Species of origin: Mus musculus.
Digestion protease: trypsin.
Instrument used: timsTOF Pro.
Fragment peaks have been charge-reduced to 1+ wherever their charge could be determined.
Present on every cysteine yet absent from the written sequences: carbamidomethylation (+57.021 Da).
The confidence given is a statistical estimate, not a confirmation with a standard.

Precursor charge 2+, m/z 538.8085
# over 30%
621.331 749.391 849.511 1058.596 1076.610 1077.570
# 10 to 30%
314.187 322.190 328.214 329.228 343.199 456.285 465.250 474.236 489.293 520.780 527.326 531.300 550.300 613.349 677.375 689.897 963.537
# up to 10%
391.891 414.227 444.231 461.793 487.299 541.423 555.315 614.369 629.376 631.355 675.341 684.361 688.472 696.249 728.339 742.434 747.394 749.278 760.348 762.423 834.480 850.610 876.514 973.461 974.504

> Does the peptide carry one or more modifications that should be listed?
Yes. Mods: hydroxyisobutyrylation on K2.

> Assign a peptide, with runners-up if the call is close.
LK(hib)QAVEFR (fairly confident)

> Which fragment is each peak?
322.190 [y2], 550.300 [y4], 621.331 [y5], 749.391 [y6], 963.537 [y7], 456.285 [b3], 527.326 [b4]

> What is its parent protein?
SAFB-like transcription modulator (Sltm, Q8CH25), residues 624 to 631.